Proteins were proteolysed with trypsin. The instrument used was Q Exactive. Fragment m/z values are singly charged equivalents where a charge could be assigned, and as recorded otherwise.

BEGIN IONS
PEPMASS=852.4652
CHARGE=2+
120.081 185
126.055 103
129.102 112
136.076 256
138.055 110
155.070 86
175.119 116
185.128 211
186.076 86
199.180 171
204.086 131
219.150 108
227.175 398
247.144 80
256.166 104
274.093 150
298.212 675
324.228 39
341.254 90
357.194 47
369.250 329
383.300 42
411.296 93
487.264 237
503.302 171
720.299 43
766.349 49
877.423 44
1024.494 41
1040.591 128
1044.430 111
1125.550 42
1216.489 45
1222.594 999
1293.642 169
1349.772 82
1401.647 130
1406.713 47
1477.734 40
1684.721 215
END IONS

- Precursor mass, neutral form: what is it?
  The calculation (m/z − 1.00728) × 2 returns 1702.916 Da.

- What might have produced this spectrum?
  {"ILALAPTFEMNPMKK": 0.99}

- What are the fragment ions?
  immonium F 120.081
y1-H2O 129.102
internal LA 185.128
a2 199.180
b2 227.175
internal ALA 256.166
b3 298.212
internal PMK 357.194
internal LALA 369.250
a4 383.300
b4 411.296
y4 503.302
internal PTFEMN 720.299
y7 877.423
y8 1024.494
y9 1125.550
y10 1222.594
y11 1293.642
y12 1406.713

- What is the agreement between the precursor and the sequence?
  Error in ppm: +0.5 (calculated m/z 852.4648).

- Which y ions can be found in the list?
  y4, y7, y8, y9, y10, y11 and y12.